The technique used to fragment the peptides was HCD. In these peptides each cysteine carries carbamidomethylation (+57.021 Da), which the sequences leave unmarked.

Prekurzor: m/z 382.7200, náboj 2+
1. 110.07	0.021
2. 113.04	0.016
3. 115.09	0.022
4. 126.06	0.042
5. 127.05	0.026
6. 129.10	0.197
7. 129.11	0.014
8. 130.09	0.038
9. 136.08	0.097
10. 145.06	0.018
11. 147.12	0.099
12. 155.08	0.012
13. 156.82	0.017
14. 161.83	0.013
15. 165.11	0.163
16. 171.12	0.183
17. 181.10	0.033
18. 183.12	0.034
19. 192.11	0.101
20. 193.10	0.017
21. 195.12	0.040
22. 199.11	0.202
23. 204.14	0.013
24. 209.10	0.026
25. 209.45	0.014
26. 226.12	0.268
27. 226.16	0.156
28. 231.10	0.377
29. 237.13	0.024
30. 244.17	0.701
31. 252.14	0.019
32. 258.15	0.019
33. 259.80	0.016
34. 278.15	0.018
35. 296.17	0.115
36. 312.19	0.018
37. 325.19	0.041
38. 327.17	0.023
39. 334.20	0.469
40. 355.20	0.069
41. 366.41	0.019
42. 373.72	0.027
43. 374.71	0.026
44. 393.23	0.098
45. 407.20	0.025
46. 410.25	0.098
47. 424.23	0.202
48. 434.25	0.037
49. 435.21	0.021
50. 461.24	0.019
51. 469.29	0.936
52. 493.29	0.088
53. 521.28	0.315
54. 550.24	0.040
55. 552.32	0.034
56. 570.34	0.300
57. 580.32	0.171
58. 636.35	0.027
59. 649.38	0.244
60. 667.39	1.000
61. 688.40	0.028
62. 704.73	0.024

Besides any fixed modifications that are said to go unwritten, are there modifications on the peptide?
No, none to report.

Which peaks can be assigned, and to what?
147.12 -> y_1 +K, 244.17 -> y_2 +P, 469.29 -> y_4 +PQ, 570.34 -> y_5 +T, 667.39 -> y_6 +P, 334.20 -> y_6(2+), 195.12 -> b_2 +PP, 296.17 -> b_3 +T, 521.28 -> b_5 +PQ, 129.10 -> y_1-H2O, 130.09 -> y_1-NH3, 226.16 -> y_2-H2O, 355.20 -> y_3-NH3, 552.32 -> y_5-H2O, 649.38 -> y_6-H2O, 325.19 -> y_6-H2O(2+), 278.15 -> b_3-H2O, 493.29 -> a_5, 373.72 -> precursor-H2O(2+), 171.12 -> int(PT-CO), 181.10 -> int(PT-H2O), 199.11 -> int(PT), 226.12 -> int(PQ), 327.17 -> int(TPQ), 424.23 -> int(PTPQ)

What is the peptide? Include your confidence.
PPTPQPK (98%)

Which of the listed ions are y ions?
y1, y2, y4, y5 and y6.